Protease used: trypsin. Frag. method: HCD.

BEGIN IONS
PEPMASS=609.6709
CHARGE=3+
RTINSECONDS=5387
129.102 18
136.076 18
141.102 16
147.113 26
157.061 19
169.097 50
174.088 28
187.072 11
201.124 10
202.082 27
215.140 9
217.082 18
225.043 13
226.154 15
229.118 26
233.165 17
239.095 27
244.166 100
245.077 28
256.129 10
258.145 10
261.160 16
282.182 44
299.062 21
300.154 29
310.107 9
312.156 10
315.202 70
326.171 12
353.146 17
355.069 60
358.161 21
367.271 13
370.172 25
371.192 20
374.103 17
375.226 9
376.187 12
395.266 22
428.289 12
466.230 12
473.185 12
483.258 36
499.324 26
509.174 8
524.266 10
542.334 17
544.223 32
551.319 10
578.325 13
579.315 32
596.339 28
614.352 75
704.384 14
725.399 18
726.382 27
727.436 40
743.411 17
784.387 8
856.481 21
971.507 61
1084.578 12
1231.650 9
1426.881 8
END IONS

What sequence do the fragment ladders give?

Precursor m/z = 609.6709, charge = 3+, neutral mass = 1825.991 Da.

y series | from C-terminus | start H2O + H+ (19.018):
y1 147.113: +128.095 = K
y2 244.166: +97.053 = P
y3 315.202: +71.036 = A
y4 428.289: +113.087 = L/I
y5 499.324: +71.035 = A
y6 614.352: +115.028 = D
y7 727.436: +113.084 = L/I
y? 1084.578: +357.142 = residues left unassigned
y? 1231.650: +147.072 = F
From the final y ion to the whole peptide (MH+): 595.35 = residues left unassigned

From a start of one proton (1.007), the b ions read from the N-terminal end:
b2 202.082: +201.075 = possibly N + S
b4 370.172: +168.090 = possibly A + P
b5 483.258: +113.086 = L/I
b6 596.339: +113.081 = L/I
b7 743.411: +147.072 = F
b8 856.481: +113.070 = L/I
b9 971.507: +115.026 = D

Given the precursor mass, the b ion at 971.507 and the y ion at 727.436 break bonds that are 129.06 apart: E

The steps fix <201.075><168.090>LLFLDELDALAPK, where a mass stands for residues that they leave open. L stands for leucine or isoleucine, which have the same mass.

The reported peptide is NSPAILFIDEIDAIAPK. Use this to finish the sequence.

201.075: NS, 201.075 by calculation
168.090: PA, 168.090 by calculation
Its calculated mass is 1825.983 Da, and the precursor gives 1825.991.

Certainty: near certain
Fragment assignments: y(2) 244.166, y(6) 614.352, y(3) 315.202, b(9) 971.507, int. PA 169.097, int. PAI 282.182, y(7) 727.436, b(5) 483.258, b(6)-NH3 579.315, int. IDA 300.154, int. DE 245.077, a(2) 174.088, b(6) 596.339, b(7)-NH3 726.382, b(2) 202.082, y(5) 499.324, int. ID 229.118, y(1) 147.113, b(4) 370.172, int. PAIL 395.266, b(8) 856.481, int. IDE 358.161, int. DAIA 371.192, b(7)-H2O 725.399, int. DE-CO 217.082, y(1)-H2O 129.102, int. LF-CO 233.165, b(4)-NH3 353.146, int. PAILF 542.334, b(7) 743.411, int. LF 261.160, int. PA-CO 141.102, y(2)-H2O 226.154, b(6)-H2O 578.325, b(5)-NH3 466.230, int. DEID 473.185, int. FID 376.187, y(4) 428.289, y(10) 1084.578, int. DA 187.072, int. ID-CO 201.124, int. SPA 256.129, y(11) 1231.650